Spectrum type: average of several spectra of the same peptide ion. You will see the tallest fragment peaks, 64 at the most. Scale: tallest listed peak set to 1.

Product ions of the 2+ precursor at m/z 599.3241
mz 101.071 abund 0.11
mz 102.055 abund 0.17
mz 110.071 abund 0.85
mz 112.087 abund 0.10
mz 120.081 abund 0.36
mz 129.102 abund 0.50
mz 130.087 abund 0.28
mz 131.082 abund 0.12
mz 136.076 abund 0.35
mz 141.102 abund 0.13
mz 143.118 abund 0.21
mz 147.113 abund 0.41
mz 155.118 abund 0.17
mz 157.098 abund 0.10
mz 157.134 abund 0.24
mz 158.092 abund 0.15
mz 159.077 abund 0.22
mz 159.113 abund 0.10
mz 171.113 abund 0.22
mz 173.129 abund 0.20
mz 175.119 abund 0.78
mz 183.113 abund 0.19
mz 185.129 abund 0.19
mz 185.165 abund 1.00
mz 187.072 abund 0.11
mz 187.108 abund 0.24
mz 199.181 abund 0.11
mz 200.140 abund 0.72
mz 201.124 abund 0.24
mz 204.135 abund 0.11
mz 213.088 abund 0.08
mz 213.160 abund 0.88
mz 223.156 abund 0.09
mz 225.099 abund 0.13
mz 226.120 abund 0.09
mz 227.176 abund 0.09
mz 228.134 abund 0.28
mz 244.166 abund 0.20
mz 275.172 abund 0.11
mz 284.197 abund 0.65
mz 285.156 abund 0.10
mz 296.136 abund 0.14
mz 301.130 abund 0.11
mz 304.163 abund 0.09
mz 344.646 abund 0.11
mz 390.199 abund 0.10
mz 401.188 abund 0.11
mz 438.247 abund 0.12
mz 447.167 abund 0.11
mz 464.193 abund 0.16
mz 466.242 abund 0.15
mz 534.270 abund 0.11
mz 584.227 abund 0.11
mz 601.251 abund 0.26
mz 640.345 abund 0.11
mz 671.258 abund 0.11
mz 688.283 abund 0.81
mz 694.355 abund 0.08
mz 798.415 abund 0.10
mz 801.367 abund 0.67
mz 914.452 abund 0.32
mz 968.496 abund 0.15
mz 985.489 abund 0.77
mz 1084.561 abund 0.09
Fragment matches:
102.055	E immonium
110.071	H immonium
112.087	R-NH3 immonium
143.118	internal VA-CO
157.134	internal AL-CO
158.092	y1-NH3+
171.113	internal VA
173.129	internal LS-CO
175.119	y1+
183.113	internal LS-H2O
185.129	internal AL
185.165	a2+
199.181	internal LL-CO
201.124	internal LS
213.160	b2+
225.099	internal SH
227.176	internal LL
284.197	b3+
304.163	y2+
344.646	y5++
401.188	y6++
447.167	y3-NH3+
464.193	y3+
534.270	y9-NH3++
584.227	y4-NH3+
601.251	y4+
671.258	y5-NH3+
688.283	y5+
801.367	y6+
914.452	y7+
985.489	y8+
1084.561	y9+
Likeliest peptide: LVALLSHC[+57.0215]ER
Est. probability: 0.99
Modifications: carbamidomethylation on C8
Monoisotopic mass: 1196.6336 Da
Explained intensity: 63%
Protein match: Low specificity L-threonine aldolase (ltaE, P75823)
Position in protein: 63-72
Organism: Escherichia coli
Residues the ladder does not order: none

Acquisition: Sample origin: Escherichia coli. The experiment used HCD for fragmentation.